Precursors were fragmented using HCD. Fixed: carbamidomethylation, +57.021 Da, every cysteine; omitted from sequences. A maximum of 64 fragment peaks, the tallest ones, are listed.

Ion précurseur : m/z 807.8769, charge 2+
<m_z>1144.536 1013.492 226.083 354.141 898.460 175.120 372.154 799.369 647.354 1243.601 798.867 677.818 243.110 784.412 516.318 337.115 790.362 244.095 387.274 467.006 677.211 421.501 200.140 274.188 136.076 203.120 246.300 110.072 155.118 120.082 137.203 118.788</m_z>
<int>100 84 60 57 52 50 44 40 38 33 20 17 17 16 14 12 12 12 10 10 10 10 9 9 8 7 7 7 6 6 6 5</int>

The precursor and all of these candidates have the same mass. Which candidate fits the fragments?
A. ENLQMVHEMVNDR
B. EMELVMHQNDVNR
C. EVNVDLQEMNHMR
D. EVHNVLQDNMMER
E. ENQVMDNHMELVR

Chosen: E (ENQVMDNHMELVR). Matched b and y fragment ions: 2 for A, 2 for B, 1 for C, 1 for D and 12 for E.

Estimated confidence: near certain
What each peak is:
110.072	H immonium
175.120	y_1
226.083	b_2-H2O
243.110	int. NQ
244.095	b_2
274.188	y_2
354.141	b_3-H2O
372.154	b_3
387.274	y_3
516.318	y_4
647.354	y_5
677.818	y_11-NH3 2+
784.412	y_6
798.867	precursor-H2O 2+
799.369	precursor-NH3 2+
898.460	y_7
1013.492	y_8
1144.536	y_9
1243.601	y_10